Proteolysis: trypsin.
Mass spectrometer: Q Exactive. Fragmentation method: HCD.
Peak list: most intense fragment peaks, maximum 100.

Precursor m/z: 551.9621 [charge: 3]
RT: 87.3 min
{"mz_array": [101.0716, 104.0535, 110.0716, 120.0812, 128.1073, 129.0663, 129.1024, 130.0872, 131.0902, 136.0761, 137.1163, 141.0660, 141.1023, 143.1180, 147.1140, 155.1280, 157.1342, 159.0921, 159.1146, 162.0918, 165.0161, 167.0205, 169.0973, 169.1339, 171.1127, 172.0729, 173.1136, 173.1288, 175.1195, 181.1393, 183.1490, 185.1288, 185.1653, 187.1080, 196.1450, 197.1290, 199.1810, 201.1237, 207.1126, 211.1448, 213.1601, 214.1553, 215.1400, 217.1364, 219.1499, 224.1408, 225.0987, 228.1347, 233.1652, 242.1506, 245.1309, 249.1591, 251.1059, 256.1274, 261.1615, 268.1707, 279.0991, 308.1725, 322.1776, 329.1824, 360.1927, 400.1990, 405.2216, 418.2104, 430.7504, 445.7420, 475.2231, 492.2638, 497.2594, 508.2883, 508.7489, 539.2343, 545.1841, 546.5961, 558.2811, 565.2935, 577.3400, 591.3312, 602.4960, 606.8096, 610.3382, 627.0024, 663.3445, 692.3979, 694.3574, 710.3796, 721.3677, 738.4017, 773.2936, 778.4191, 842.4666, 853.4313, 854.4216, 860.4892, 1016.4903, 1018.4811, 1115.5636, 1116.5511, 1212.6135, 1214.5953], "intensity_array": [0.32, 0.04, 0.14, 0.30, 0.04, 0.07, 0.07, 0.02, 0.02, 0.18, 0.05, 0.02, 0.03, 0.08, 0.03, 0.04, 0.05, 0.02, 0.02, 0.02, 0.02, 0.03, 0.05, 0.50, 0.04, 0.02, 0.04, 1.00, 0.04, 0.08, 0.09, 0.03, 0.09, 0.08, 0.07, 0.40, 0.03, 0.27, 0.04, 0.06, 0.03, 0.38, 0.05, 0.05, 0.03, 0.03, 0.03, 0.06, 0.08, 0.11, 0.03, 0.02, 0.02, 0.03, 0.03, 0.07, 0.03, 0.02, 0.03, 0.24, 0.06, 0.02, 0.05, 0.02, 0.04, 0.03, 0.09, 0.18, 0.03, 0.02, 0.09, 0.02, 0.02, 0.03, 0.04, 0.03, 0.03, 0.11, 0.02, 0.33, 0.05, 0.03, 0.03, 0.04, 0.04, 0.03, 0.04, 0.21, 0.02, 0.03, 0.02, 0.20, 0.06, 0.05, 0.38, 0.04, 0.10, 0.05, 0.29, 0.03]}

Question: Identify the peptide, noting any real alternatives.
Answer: TVQIPVYDFVSHSR[+6.0201]
Match confidence: 99%
Competing matches: none close

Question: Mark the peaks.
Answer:
ion	m/z
imm. Q	101.07
imm. H	110.07
imm. F	120.08
imm. Y	136.08
internal VS-CO	159.11
internal VS-H2O	169.10
internal PV-CO	169.13
a(2)	173.13
y(1)	181.14
internal IP-CO	183.15
internal VS	187.11
internal PV	197.13
b(2)	201.12
internal IP	211.14
internal QI-CO	214.16
internal SH	225.10
internal VQ	228.13
internal QI	242.15
y(2)	268.17
internal YD	279.10
b(3)	329.18
internal PVY	360.19
y(7)-H2O^2	418.21
internal PVYD	475.22
y(4)	492.26
y(8)^2	508.75
y(9)^2	558.28
y(5)	591.33
y(10)^2	606.81
y(6)-NH3	721.37
y(6)	738.40
y(7)	853.43
y(8)	1016.49
y(9)	1115.56
y(10)	1212.61

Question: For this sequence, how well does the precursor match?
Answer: From the calculated m/z, 551.9612, an error of +1.6 ppm follows.